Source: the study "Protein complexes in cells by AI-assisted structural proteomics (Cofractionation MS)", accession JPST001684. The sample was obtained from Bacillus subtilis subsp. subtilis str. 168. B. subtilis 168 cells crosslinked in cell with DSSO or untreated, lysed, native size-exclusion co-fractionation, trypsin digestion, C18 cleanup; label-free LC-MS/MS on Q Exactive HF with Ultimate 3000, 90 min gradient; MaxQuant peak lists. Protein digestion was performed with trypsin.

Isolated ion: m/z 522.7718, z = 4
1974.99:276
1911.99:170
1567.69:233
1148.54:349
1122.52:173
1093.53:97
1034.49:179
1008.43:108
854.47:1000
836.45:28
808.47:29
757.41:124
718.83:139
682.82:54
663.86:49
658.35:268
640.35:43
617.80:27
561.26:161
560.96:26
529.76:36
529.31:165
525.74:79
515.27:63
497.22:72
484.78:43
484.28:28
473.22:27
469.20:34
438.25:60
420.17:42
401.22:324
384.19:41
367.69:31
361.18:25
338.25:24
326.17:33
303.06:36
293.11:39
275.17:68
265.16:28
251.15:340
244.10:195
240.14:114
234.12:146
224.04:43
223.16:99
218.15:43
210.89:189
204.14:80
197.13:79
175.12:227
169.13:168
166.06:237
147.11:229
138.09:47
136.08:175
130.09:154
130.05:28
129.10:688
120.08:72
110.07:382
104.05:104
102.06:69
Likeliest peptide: IHINM(+15.99)HGSSGALPVEKPER
Est. probability: 99%
Modifications: oxidation on M5
Monoisotopic mass: 2087.0582 Da
Error: -0.1 ppm
Matched intensity: 47%
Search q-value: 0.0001
Protein's organism: Bacillus subtilis
Measured neutral mass: 2087.058 Da
Order not fixed by the main ion series: I3-H6, G7-G10, P17-E18
Interpreted peaks:
854.47  y7
110.07  imm(H)
251.15  b2
401.22  y3
1974.99  y18
658.35  y5
175.12  y1
169.13  internal PV-CO
529.31  y4
561.26  b11++
757.41  y6
104.05  imm(M)
223.16  a2
525.74  b10++
197.13  internal PV
102.06  imm(E)
663.86  y13++
640.35  y5-H2O
384.19  y3-NH3
326.17  internal PVE
484.28  y8++
836.45  y7-H2O
265.16  y4++
617.80  b12++